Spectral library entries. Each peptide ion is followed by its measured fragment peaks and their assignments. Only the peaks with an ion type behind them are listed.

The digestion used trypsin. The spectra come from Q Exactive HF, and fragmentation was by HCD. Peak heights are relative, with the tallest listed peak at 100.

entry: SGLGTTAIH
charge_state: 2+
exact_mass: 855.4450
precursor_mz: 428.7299
ms2:
  110.0716: 28  # immonium H
  117.0661: 13  # a2
  143.1179: 17  # GL-CO internal
  145.0607: 15  # b2
  156.0768: 100  # y1
  171.1130: 12  # GL internal
  258.1444: 7  # b3
  269.1606: 20  # y2
  291.1553: 4  # y6-H2O 2+
  315.1662: 14  # b4
  331.1613: 16  # GTTA internal
  340.2001: 7  # y3
  347.6998: 7  # y7-H2O 2+
  441.2464: 9  # y4
  542.2933: 9  # y5
  581.3047: 14  # y6-H2O
  599.3154: 32  # y6
Est. probability: 0.99

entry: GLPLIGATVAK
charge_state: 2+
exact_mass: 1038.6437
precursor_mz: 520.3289
ms2:
  129.1028: 59  # y1-H2O
  143.1183: 84  # a2
  147.1130: 76  # y1
  201.1229: 39  # y2-NH3
  218.1501: 20  # y2
  268.1670: 21  # b3
  435.2774: 61  # y9 2+
  546.3244: 71  # y6
  659.4071: 100  # y7
  772.4844: 45  # y8
  869.5428: 32  # y9
Est. probability: 0.99

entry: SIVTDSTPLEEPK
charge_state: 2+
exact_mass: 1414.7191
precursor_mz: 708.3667
ms2:
  173.1284: 100  # a2
  201.1230: 87  # b2
  244.1648: 13  # y2
  712.3876: 25  # y6
  900.4642: 9  # y8
  1015.4887: 25  # y9
  1116.5323: 28  # y10
Est. probability: 0.99

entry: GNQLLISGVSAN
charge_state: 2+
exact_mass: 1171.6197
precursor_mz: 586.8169
ms2:
  101.0713: 30  # immonium Q
  131.0818: 6  # SA-CO internal
  133.0609: 100  # y1
  159.0766: 15  # SA internal
  172.0715: 15  # b2
  187.0712: 11  # y2-NH3
  204.0979: 17  # y2
  226.1182: 7  # SGV-H2O internal
  227.1755: 9  # LL internal
  240.1343: 6  # ISG-H2O internal
  244.1290: 14  # SGV internal
  258.1431: 7  # ISG internal
  283.1035: 9  # b3-NH3
  291.1299: 24  # y3
  300.1300: 39  # b3
  331.1613: 9  # SGVS internal
  356.1926: 10  # NQL internal
  396.1873: 14  # b4-NH3
  413.2148: 21  # b4
  498.3026: 6  # a5
  509.2721: 11  # b5-NH3
  526.2968: 13  # b5
  534.2513: 10  # y6
  622.3535: 6  # b6-NH3
  647.3367: 7  # y7
Est. probability: 0.99